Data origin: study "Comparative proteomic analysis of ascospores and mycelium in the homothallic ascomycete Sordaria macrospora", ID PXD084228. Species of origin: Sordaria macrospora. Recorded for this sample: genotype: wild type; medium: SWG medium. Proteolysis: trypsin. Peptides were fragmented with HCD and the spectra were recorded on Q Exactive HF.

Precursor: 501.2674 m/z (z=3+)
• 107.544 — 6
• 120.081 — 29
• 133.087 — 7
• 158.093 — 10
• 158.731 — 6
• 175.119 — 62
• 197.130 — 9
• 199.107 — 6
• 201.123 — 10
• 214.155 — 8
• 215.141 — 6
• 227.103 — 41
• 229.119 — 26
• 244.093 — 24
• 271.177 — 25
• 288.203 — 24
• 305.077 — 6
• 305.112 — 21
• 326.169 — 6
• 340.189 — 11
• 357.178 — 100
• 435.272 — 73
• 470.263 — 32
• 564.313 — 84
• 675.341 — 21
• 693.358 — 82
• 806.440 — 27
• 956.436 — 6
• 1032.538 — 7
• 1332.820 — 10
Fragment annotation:
mz,ion
175.119,y1
288.203,y2
435.272,y3
564.313,y4
693.358,y5
806.440,y6
1032.538,y8
229.119,b2
357.178,b3
470.263,b4
158.093,y1-NH3
271.177,y2-NH3
675.341,y5-H2O
201.123,a2
199.107,int. PE-CO
227.103,int. PE
244.093,int. DQ
340.189,int. LPE
120.081,imm. F
Sequences that fit:
* LDQLPELEEFLR, confident, 99%
Modified residues: none | Explained intensity: 88% | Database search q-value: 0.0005 | Protein match: Clathrin heavy chain (SMACR_05963, A0A8S8ZQY1) | Location: 1188-1199 | Observed mass: 1500.780 Da